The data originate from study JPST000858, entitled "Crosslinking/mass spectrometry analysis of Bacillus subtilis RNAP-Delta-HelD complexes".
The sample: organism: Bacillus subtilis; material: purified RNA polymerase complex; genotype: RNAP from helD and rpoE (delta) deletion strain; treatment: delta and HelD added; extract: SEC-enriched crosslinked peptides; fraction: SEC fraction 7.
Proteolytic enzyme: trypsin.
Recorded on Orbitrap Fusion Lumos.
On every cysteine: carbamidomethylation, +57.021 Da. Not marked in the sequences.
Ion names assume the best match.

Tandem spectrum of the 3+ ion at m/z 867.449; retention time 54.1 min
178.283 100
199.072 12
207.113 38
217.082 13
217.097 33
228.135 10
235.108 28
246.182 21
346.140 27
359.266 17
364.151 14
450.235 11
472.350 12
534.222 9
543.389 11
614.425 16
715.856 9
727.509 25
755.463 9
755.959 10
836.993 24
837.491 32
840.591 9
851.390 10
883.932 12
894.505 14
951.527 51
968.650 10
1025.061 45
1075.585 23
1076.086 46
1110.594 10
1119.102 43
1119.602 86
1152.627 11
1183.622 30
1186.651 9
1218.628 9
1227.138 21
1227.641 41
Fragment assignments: y2 +VK (246.182); y3 +I (359.266); y4 +I (472.350); y5 +A (543.389); y6 +A (614.425); y7 +L (727.509); y8 +L (840.591); y9 +Q (968.650); y13++ (755.463); y14++ +Y (836.993); y15++ +D (894.505); y16++ +N (951.527); y17++ +F (1025.061); y18++ +T (1075.585); y19++ +S (1119.102); y20++ +E (1183.622); y21++ +S (1227.138); b2 +FS (235.108); b3 +E (364.151); y19-NH3++ (1110.594); b2-H2O (217.097); b3-H2O (346.140); b5-H2O (534.222); a2 (207.113); int. SE-H2O (199.072); int. SE (217.082); y13++ 13C (755.959); y14++ 13C (837.491); y18++ 13C (1076.086); y19++ 13C (1119.602); y21++ 13C (1227.641)
Call: FSESTFNDYQREQQLLAAIIVK
Match probability: 0.99
Modified residues: none | Elemental formula: C117H182N30O37 | Calculated monoisotopic mass: 2599.3282 Da | Measured neutral mass: 2599.325 Da | Order not fixed by the main ion series: Q10-Q13, V21-K22